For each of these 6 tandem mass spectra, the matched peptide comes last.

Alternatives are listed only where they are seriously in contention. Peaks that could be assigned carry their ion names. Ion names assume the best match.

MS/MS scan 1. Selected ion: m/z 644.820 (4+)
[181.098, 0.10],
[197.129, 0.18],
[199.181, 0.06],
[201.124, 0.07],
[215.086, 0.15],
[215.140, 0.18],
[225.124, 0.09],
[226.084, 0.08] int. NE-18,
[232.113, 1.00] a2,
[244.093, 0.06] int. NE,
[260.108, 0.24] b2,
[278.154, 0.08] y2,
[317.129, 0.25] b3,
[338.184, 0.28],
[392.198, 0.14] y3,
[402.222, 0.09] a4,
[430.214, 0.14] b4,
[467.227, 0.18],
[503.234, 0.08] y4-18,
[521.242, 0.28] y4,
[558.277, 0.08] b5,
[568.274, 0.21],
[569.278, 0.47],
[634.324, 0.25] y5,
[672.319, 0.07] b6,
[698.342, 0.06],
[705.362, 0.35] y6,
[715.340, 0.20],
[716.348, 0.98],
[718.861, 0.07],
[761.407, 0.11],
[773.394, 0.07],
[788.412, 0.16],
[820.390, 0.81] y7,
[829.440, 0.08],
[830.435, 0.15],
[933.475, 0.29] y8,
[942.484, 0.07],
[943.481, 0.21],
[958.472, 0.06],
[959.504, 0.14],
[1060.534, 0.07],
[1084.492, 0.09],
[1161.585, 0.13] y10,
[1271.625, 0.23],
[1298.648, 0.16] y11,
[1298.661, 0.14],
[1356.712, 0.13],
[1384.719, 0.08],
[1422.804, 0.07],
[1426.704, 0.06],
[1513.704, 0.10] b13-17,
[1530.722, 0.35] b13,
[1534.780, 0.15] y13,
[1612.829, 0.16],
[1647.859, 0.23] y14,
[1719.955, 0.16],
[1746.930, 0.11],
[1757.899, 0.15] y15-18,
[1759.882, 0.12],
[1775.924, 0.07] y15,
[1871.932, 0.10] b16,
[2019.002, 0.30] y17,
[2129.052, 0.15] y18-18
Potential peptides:
* C[Carbamidomethyl]VGIQNEQLVHHDIIDAIENMK	very high, 99%
Calculated monoisotopic mass: 2575.2523 Da | Explained intensity: 52% | Bond coverage: 18 of 21 | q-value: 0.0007 | Residues whose order the peaks leave open: C1-V2, V10-H11, M21-K22

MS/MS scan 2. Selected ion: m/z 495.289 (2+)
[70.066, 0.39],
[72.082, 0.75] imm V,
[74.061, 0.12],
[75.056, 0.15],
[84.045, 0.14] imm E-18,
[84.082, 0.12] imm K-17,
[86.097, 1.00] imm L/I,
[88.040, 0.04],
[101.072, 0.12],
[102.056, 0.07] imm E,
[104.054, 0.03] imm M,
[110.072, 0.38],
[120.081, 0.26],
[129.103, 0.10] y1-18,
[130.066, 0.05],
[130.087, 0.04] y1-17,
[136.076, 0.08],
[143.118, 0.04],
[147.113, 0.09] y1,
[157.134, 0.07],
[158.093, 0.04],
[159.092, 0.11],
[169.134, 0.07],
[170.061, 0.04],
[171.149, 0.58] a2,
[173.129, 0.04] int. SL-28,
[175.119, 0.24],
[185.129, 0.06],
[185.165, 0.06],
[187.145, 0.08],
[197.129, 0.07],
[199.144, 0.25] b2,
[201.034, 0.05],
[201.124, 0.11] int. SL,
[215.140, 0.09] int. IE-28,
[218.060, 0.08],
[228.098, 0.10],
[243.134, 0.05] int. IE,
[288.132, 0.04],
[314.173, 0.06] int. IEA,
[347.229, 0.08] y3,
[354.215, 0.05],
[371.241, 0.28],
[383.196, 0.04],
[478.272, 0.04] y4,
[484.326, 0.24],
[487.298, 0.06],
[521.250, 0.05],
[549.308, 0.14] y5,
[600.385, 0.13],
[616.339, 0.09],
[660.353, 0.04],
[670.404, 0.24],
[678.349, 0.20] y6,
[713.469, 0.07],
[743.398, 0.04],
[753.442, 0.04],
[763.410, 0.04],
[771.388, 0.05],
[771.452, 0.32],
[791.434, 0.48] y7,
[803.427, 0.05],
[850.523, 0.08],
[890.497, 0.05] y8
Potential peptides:
* VVIEAMSLK	very high, 99%
Calculated monoisotopic mass: 988.5627 Da | Explained intensity: 49% | Bond coverage: 7 of 8 | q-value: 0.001 | Residues whose order the peaks leave open: S7-L8

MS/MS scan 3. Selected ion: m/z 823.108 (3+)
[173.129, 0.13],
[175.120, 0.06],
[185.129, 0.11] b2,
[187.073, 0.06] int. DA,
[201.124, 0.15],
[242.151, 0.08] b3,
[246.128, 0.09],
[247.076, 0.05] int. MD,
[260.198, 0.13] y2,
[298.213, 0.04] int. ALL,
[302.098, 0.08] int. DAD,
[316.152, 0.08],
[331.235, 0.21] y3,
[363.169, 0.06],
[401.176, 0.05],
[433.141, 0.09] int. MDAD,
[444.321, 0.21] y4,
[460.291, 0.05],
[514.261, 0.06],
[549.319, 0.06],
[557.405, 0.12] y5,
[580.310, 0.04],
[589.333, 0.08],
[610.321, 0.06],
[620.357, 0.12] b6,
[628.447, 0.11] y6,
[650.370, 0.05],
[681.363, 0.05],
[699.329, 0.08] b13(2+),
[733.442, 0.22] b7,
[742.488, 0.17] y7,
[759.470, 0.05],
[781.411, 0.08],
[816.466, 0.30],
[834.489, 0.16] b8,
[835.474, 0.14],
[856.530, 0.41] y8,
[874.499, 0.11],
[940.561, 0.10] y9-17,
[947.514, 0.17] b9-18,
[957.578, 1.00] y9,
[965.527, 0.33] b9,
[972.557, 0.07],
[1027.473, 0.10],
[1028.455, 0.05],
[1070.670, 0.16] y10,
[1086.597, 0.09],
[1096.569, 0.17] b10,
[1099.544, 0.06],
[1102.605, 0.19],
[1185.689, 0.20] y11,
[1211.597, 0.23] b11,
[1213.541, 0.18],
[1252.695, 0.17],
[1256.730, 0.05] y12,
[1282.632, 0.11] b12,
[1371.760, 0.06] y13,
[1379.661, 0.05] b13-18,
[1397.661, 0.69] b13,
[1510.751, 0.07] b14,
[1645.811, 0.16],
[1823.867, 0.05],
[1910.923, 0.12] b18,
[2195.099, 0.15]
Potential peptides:
* ALGLQHLTMMDADITNNALLALK	very high, 99%
Calculated monoisotopic mass: 2466.2975 Da | Explained intensity: 67% | Bond coverage: 18 of 22 | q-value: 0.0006 | Residues whose order the peaks leave open: A1-L2, L4-H6, L22-K23

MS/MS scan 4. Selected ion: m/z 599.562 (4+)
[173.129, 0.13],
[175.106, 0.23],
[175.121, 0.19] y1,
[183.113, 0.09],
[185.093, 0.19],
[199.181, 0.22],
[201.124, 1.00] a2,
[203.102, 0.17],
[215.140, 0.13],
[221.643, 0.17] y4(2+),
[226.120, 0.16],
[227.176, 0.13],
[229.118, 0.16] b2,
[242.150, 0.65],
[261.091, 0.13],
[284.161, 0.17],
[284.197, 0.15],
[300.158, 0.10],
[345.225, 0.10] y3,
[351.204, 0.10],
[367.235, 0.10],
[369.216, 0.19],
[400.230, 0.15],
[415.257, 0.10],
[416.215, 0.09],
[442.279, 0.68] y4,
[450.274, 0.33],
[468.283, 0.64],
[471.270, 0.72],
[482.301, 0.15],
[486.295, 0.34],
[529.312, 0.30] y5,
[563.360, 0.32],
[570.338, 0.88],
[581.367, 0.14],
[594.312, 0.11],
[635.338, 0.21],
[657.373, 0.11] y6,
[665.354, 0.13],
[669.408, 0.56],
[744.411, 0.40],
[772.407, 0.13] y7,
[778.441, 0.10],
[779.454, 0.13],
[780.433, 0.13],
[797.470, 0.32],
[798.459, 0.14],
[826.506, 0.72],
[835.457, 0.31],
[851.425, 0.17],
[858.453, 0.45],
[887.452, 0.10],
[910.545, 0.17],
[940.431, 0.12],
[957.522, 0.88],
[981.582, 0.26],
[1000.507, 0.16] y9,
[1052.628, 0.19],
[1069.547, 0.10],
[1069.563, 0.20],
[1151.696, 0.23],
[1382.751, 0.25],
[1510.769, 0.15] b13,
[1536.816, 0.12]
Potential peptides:
* DIQGLEHFDKVIDIDQSPIGR	high, 90%
Calculated monoisotopic mass: 2394.2179 Da | Explained intensity: 19% | Bond coverage: 9 of 20 | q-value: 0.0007 | Residues whose order the peaks leave open: D1-I2, Q3-I12, I19-G20

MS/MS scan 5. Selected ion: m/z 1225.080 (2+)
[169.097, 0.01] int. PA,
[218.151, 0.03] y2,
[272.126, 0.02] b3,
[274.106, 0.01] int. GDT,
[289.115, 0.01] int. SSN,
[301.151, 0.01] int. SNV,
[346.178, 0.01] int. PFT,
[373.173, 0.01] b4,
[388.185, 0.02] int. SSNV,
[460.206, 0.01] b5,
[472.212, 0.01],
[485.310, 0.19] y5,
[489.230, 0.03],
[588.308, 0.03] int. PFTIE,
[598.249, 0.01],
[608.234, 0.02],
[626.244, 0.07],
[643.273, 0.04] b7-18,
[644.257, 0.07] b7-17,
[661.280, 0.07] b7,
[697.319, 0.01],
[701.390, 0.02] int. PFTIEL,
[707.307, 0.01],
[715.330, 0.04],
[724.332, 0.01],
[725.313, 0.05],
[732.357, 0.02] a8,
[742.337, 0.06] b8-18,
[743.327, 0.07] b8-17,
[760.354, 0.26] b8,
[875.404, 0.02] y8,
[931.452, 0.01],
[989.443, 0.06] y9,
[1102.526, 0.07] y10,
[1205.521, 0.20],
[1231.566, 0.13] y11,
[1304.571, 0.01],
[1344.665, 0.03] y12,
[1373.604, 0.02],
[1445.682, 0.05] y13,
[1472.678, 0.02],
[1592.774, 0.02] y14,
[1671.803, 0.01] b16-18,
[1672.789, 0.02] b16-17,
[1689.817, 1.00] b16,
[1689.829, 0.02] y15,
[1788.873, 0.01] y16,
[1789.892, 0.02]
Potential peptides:
* VGDTSSNVPFTIELNDC[Carbamidomethyl]DPAVAK	very high, 99%
Calculated monoisotopic mass: 2448.1479 Da | Explained intensity: 82% | Bond coverage: 15 of 22 | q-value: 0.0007 | Residues whose order the peaks leave open: V1-D3, S6-N7, C17-D18, P19-V21, A22-K23

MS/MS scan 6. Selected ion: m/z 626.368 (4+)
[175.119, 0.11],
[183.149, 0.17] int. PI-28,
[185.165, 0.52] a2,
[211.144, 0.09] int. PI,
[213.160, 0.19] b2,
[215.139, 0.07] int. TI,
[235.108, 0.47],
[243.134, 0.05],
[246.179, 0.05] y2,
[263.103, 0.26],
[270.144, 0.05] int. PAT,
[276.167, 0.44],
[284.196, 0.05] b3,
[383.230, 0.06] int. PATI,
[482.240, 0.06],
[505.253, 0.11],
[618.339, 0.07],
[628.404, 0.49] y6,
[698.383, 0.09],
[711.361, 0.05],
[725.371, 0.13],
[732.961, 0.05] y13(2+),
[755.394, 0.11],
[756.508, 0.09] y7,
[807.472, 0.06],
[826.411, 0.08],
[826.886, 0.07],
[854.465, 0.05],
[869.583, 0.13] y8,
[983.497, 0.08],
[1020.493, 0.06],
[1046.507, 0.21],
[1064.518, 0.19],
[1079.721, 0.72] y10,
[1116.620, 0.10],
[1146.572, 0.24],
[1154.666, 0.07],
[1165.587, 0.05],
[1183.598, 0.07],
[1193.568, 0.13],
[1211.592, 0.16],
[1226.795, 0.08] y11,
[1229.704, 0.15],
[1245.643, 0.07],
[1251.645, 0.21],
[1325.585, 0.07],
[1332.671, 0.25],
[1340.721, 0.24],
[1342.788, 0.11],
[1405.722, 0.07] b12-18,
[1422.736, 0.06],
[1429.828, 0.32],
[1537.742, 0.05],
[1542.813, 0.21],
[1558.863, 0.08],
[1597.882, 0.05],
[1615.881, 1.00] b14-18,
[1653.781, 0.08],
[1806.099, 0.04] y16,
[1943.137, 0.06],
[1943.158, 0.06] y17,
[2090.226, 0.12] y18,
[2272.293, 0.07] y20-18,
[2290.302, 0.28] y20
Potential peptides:
* LVAEFHDLIHTFPILKPATIVK	very high, 99%
Calculated monoisotopic mass: 2501.4410 Da | Explained intensity: 44% | Bond coverage: 12 of 21 | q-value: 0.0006 | Residues whose order the peaks leave open: L1-V2, D7-I9, H10-T11, P13-I14, P17-I20, V21-K22

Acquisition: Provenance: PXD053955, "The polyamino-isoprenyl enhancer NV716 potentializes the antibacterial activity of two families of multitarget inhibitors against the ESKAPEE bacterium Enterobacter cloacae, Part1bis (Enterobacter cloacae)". Derived from Enterobacter cloacae. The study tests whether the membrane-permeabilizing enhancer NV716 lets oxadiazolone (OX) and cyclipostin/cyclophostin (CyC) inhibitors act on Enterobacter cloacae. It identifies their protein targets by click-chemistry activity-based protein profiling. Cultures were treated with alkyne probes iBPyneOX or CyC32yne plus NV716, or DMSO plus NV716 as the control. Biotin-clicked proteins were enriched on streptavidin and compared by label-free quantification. Enzymatic digestion was performed using trypsin. Note that the instrument was Q Exactive Plus. The peak lists were processed by MaxQuant, which moves fragments of known charge to their 1+ m/z.